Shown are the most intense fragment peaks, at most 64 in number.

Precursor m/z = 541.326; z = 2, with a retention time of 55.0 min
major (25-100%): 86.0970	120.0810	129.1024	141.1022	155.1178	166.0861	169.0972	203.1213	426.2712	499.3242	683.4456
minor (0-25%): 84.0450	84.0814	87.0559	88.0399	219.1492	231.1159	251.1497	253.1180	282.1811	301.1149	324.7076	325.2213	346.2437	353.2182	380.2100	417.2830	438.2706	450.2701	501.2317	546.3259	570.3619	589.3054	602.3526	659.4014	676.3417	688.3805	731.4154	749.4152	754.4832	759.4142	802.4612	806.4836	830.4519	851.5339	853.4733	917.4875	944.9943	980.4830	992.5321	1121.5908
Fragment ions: {"y5": 499.3242, "y6": 570.3619, "y7": 683.4456, "y8": 754.4832, "y9": 851.5339, "y9++": 426.2712, "b2": 231.1159, "y1-H2O": 129.1024, "a2": 203.1213, "internal PAL": 282.1811, "internal PALA": 353.2182, "internal PALAP": 450.2701, "immonium K-NH3": 84.0814, "immonium L/I": 86.0970}
Interpretation: VMPALAPIAAK
Confidence in the match: 99%
Modified residues: none
Chemical formula: C50H88N12O12S
Theoretical neutral mass: 1080.6365 Da
Matched intensity: 48%
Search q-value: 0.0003
Taxon: Mus musculus
Stretches of unproven order: V1-M2, P7-K11

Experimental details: Material from Mus musculus was analysed. Sample conditions: material: nuclear extract; extract: GFP-trap immunoprecipitate. For digestion, trypsin was used. Fragmentation: HCD; instrument: Q Exactive HF-X.